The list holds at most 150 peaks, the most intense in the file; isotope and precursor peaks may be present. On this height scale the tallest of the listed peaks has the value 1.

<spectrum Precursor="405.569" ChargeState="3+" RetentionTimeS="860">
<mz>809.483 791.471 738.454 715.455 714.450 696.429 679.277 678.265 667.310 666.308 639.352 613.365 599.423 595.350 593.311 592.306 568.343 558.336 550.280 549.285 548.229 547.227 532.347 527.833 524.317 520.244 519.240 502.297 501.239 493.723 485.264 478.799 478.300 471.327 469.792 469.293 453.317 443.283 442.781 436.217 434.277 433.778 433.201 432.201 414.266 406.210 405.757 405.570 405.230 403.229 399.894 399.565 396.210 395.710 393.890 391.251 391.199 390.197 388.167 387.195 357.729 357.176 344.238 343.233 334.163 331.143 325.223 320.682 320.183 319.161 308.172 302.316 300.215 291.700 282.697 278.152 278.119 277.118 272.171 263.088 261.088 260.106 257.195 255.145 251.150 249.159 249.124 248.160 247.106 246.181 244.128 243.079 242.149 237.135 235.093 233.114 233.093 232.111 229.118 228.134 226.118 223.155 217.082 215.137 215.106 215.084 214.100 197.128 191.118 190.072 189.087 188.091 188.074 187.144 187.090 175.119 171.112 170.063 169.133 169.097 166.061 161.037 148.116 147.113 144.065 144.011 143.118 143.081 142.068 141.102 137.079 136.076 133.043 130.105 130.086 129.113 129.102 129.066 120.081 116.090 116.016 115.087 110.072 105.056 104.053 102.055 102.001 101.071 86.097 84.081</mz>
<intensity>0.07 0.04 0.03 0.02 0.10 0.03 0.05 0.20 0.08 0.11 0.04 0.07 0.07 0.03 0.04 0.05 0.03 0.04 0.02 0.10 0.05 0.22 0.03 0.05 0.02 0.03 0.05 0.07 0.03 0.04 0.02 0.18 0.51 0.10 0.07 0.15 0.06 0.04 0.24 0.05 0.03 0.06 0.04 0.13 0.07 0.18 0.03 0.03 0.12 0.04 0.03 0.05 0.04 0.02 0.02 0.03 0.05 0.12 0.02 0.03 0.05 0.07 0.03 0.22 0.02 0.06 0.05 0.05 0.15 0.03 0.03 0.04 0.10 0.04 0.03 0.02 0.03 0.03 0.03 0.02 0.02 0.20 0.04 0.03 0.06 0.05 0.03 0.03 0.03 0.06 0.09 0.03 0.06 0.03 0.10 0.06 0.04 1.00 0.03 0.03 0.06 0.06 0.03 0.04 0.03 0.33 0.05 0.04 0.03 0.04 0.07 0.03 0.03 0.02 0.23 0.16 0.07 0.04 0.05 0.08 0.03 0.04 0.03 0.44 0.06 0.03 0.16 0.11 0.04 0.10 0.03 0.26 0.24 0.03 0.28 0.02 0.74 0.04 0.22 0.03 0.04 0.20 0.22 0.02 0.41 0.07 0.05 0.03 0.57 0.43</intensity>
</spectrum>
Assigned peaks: 147.11: y1 +K | 246.18: y2 +V | 343.23: y3 +P | 471.33: y4 +K | 599.42: y5 +K | 300.22: y5^2 | 714.45: y6 +D | 357.73: y6^2 | 414.27: y7^2 +L | 442.78: y8^2 +G | 478.30: y9^2 +A | 527.83: y10^2 +V | 260.11: b2 +C[+57.0215]V | 331.14: b3 +A | 388.17: b4 +G | 485.26: b9^2 | 129.10: y1-H2O | 130.09: y1-NH3 | 325.22: y3-H2O | 453.32: y4-H2O | 291.70: y5-NH3^2 | 433.78: y8-H2O^2 | 469.29: y9-H2O^2 | 133.04: a1 | 232.11: a2 | 399.57: precursor-H2O^3 | 399.89: precursor-NH3^3 | 405.57: precursor^3 | 228.13: internal-VAG | 242.15: internal-AGL | 357.18: internal-AGLD | 84.08: Imm-K-NH3 | 86.10: Imm-L/I | 130.11: y1-H2O isotope | 148.12: y1 isotope | 233.11: a2 isotope | 344.24: y3 isotope | 434.28: y8-H2O^2 isotope | 443.28: y8^2 isotope | 469.79: y9-H2O^2 isotope | 478.80: y9^2 isotope | 715.46: y6 isotope
Call: C[+57.0215]VAGLDKKPVK
Reliability: firm
PTMs: carbamidomethylation on C1 | Calculated monoisotopic mass: 1213.6853 Da | Explained intensity: 48% | Cleavages seen: 10 of 10 | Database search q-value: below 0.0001 | Neutral mass: 1213.685 Da | Order not fixed by the main ion series: none
Apparently also in the isolation window: AAFEAGDK [z=2] - 143.08: b2 | 319.16: y3 | 390.20: y4 | 519.24: y5 | 666.31: y6

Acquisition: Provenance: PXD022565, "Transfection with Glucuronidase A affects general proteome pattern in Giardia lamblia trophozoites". Taxonomy: Giardia duodenalis assemblage B. Sample details: strain: WBC6; material: trophozoites; genotype: wild type (untransfected); medium: modified TYI-S-33. Digested with trypsin. These are HCD spectra acquired on Q Exactive HF.